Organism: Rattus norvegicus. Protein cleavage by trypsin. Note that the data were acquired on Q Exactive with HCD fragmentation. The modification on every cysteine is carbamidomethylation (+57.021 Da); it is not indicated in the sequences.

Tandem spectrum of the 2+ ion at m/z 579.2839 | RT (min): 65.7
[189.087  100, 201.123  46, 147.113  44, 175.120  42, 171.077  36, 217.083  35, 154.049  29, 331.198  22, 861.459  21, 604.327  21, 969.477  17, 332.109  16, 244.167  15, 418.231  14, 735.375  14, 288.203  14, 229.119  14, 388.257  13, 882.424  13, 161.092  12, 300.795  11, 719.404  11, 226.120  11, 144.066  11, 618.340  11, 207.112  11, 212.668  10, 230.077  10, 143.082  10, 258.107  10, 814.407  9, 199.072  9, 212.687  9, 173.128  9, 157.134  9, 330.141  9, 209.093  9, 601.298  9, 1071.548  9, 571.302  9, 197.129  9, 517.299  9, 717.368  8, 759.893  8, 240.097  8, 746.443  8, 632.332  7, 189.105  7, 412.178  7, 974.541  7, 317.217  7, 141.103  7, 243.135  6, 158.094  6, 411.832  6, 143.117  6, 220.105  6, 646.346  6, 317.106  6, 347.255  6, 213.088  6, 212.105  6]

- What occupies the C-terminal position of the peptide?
  K, that is, lysine.

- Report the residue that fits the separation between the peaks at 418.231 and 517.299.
  The residue mass of valine (V) is 99.068, which matches the gap of 99.068.

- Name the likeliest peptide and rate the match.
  {"STSFMSVSPSK": "probable, 90%"}

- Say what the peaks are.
  189.087 b(2), 147.113 y(1), 171.077 b(2)-H2O, 331.198 y(3), 604.327 y(6), 969.477 y(9), 418.231 y(4), 735.375 y(7), 161.092 a(2), 258.107 b(3)-H2O, 517.299 y(5), 717.368 y(7)-H2O

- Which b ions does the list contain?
  b2.

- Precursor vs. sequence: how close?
  With a calculated m/z of 579.2790, the error comes to +8.5 ppm.